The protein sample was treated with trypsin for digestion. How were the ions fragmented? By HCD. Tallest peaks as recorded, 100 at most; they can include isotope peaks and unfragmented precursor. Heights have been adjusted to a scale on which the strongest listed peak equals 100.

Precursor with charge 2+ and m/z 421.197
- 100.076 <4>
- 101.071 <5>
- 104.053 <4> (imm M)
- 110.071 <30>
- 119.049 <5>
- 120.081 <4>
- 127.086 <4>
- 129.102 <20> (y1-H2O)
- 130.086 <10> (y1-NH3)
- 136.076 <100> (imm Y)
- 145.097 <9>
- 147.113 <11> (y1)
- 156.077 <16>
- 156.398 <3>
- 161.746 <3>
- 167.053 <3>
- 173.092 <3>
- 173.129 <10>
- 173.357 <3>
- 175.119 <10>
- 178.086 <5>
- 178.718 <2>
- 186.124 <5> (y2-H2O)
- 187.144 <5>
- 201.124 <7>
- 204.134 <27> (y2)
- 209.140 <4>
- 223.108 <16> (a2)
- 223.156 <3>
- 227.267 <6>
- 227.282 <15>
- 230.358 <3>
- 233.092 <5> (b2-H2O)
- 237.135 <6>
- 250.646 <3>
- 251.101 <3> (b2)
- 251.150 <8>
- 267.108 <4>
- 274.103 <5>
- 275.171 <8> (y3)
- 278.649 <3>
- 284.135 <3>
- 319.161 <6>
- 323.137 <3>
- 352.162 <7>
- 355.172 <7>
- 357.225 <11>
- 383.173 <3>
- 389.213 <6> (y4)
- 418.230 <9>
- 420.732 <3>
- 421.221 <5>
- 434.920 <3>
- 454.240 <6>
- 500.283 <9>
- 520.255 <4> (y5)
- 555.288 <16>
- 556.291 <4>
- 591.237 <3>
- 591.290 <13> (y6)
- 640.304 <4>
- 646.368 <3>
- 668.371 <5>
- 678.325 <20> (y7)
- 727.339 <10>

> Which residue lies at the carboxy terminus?
K (lysine).

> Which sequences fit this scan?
{"YSAMNAGK": "high"}